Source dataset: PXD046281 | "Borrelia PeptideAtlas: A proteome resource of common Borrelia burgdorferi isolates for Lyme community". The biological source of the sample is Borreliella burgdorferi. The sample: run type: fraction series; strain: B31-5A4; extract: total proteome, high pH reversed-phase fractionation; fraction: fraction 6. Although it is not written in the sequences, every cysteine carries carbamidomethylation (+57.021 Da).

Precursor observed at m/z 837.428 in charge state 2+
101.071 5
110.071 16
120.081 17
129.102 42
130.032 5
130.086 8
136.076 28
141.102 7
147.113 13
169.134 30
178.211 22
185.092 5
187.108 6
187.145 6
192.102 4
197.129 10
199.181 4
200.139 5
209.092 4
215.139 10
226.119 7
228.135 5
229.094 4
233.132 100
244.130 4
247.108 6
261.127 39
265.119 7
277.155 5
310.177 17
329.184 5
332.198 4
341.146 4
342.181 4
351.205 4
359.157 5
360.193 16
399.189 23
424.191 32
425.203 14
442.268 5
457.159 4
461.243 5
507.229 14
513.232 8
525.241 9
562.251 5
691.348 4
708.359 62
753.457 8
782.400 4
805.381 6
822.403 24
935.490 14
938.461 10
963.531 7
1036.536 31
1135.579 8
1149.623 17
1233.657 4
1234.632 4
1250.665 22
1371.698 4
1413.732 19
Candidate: M(+15.99)IYTLTLNPSVDYK [near certain, 99%]
Mods: oxidation on M1
Calculated monoisotopic mass: 1672.8382 Da
Intensity explained: 75%
Cleavages seen: 10 of 13
Peak labels:
101.071 5 n/a
110.071 16 n/a
120.081 17 n/a
129.102 42 y(1)-18
130.032 5 n/a
130.086 8 y(1)-17
136.076 28 immonium Y
141.102 7 n/a
147.113 13 y(1)
169.134 30 n/a
178.211 22 n/a
185.092 5 internal PS
187.108 6 internal SV
187.145 6 internal TL-28
192.102 4 n/a
197.129 10 b(2)-64
199.181 4 n/a
200.139 5 internal LN-28
209.092 4 n/a
215.139 10 internal TL
226.119 7 n/a
228.135 5 internal LN
229.094 4 n/a
233.132 100 a(2)
244.130 4 n/a
247.108 6 internal YT-18
261.127 39 b(2)
265.119 7 internal YT
277.155 5 internal IY
310.177 17 y(2)
329.184 5 internal TLN
332.198 4 n/a
341.146 4 n/a
342.181 4 n/a
351.205 4 n/a
359.157 5 n/a
360.193 16 b(3)-64
399.189 23 internal PSVD
424.191 32 b(3)
425.203 14 y(3)
442.268 5 internal LTLN
457.159 4 n/a
461.243 5 b(4)-64
507.229 14 b(4)-18
513.232 8 n/a
525.241 9 b(4)
562.251 5 internal PSVDY
691.348 4 n/a
708.359 62 y(6)
753.457 8 n/a
782.400 4 n/a
805.381 6 y(7)-17
822.403 24 y(7)
935.490 14 y(8)
938.461 10 n/a
963.531 7 n/a
1036.536 31 y(9)
1135.579 8 n/a
1149.623 17 y(10)
1233.657 4 n/a
1234.632 4 n/a
1250.665 22 y(11)
1371.698 4 n/a
1413.732 19 y(12)